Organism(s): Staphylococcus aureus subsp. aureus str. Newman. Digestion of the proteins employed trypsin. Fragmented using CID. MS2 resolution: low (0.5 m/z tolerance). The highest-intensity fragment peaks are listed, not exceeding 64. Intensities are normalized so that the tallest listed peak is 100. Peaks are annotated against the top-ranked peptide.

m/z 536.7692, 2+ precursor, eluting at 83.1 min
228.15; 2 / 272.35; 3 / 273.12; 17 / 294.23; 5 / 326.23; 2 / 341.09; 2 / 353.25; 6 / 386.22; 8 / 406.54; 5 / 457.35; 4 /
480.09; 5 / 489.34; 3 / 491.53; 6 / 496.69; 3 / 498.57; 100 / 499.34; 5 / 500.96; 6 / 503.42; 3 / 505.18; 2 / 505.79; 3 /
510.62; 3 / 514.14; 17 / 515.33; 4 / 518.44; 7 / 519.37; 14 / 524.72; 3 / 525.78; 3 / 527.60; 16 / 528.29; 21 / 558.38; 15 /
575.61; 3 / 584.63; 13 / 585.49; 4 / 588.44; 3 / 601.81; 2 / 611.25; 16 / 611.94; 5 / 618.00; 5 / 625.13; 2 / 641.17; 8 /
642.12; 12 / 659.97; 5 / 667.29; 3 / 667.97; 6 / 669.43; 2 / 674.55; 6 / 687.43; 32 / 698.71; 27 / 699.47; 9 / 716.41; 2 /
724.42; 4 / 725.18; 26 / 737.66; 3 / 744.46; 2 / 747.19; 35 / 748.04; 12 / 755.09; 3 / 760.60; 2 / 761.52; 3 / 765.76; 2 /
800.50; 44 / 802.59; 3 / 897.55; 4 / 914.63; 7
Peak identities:
294.23  y2 +FK
457.35  y3 +Y
558.38  y4 +T
687.43  y5 +E
800.50  y6 +L
273.12  b2 +[Carbamidomethyl]-TN
386.22  b3 +L
515.33  b4 +E
669.43  y5-H2O
897.55  y7-NH3
527.60  precursor-H2O^2
Candidate: [Carbamidomethyl]-TNLETYFK
P(correct): 0.80